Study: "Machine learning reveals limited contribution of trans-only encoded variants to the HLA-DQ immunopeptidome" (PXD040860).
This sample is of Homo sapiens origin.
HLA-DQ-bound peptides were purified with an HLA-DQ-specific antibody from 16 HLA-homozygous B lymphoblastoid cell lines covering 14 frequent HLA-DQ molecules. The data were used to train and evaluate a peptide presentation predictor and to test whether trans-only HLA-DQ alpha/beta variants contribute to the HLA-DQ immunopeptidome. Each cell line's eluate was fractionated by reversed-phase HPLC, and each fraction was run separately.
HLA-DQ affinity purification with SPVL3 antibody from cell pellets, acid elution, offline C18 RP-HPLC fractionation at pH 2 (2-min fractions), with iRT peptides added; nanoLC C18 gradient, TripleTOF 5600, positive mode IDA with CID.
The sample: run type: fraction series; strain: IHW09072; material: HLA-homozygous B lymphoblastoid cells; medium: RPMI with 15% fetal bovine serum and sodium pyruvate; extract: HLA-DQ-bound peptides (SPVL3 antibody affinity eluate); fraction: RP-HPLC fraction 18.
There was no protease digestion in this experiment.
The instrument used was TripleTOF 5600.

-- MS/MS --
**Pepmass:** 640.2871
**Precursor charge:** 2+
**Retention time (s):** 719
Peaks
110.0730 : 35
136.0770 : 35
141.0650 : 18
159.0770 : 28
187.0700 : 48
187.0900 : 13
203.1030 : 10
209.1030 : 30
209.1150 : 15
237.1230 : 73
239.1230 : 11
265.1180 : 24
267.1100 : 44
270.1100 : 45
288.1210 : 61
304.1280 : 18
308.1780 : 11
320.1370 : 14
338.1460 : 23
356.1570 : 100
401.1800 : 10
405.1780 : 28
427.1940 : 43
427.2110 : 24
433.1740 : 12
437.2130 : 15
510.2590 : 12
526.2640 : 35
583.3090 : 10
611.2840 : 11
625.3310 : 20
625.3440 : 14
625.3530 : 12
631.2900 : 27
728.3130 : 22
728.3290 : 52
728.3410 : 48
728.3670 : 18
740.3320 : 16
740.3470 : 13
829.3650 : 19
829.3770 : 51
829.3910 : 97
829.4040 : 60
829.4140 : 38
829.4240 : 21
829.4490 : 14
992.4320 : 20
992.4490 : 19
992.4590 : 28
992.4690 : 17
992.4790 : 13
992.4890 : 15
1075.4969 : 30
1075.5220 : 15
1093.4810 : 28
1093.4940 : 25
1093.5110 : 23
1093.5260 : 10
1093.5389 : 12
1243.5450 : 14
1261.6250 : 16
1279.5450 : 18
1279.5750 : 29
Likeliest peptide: GETYTCVVAHEA, 99%
Elemental formula: C54H82N14O20S | Precursor mass error: +3.6 ppm | Explained intensity: 56% | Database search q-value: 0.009 | Species: Homo sapiens | Observed mass: 1278.560 Da | Stretches of unproven order: G1-E2, H10-A12
Peak annotations: immonium H at 110.0730 | immonium Y at 136.0770 | a2+ at 159.0770 | b2+ at 187.0700 | internal-AH at 209.1030 | internal-TY-CO at 237.1230 | internal-TY at 265.1180 | internal-HE at 267.1100 | b3-H2O+ at 270.1100 | b3+ at 288.1210 | internal-TCV at 304.1280 | y3-H2O+ at 338.1460 | y3+ at 356.1570 | y4+ at 427.1940 | b4-H2O+ at 433.1740 | internal-VAHE at 437.2130 | y5+ at 526.2640 | y6+ at 625.3310 | precursor-H2O++ at 631.2900 | y7+ at 728.3410 | y8+ at 829.3910 | y9+ at 992.4490 | y10-H2O+ at 1075.4969 | y10+ at 1093.4940 | precursor+ at 1279.5750